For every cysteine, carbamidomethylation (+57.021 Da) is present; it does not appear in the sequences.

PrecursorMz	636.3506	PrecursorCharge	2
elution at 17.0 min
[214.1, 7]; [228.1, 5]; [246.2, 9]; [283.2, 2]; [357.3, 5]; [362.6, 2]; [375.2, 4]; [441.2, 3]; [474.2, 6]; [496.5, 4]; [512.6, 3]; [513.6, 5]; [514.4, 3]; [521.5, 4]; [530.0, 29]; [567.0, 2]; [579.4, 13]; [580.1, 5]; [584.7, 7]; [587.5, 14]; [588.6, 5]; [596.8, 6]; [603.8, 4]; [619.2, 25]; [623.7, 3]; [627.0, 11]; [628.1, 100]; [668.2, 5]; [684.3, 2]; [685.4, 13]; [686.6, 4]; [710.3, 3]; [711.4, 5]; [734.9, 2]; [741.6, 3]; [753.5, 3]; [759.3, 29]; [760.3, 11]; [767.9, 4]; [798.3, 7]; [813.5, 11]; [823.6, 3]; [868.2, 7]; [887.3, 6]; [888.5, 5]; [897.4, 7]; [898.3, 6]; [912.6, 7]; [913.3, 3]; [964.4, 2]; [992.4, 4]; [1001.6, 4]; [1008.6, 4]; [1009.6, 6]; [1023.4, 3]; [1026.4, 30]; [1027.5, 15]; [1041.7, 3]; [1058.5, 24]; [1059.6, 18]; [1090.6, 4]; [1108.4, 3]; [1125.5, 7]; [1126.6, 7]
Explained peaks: 246.2 = y2 +VK, 375.2 = y3 +E, 474.2 = y4 +V, 587.5 = y5 +I, 759.3 = y7 +GD, 1001.6 = y9 +NK, 1058.5 = y10 +G, 530.0 = y10^2+, 579.4 = y11^2+ +V, 214.1 = b2 +NV, 798.3 = b8, 897.4 = b9 +V, 1026.4 = b10 +E, 1125.5 = b11 +V, 228.1 = y2-H2O, 684.3 = y6-H2O, 668.2 = b7-NH3, 1008.6 = b10-H2O, 1108.4 = b11-NH3, 685.4 = b7 or y6-NH3, 627.0 = precursor-H2O^2+, 628.1 = precursor-NH3^2+, 588.6 = y5 isotope, 760.3 = y7 isotope, 1027.5 = b10 isotope, 1059.6 = y10 isotope
Possible identities: {"NVGNKGDIVEVK": "very strong, 99%"}
Molecular formula: C54H94N16O19; Backbone bonds with an ion: 9 of 11; Protein: Large ribosomal subunit protein bL9 (rplI, A0A5D0WTW4)

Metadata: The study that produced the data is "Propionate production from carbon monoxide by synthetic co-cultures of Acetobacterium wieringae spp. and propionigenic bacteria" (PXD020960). The study's record names Acetobacterium wieringae and Anaerotignum neopropionicum DSM 3847. Recorded for this sample: strain: Acetobacterium wieringae strain JM + Anaerotignum neopropionicum DSM 3847; material: cell pellet; treatment: carbon monoxide with 20 mM acetate; medium: basal medium with 1 mM formate, 0.1 g/L yeast extract, 20 mM acetate, CO/N2/CO2 (50:30:20) headspace; time: day 15; extract: SDS lysate, in-gel trypsin digest; fraction: gel slice 3. Digest: trypsin. Instrument = LTQ Orbitrap; fragmentation = CID. Fragment tolerance: 0.5 m/z.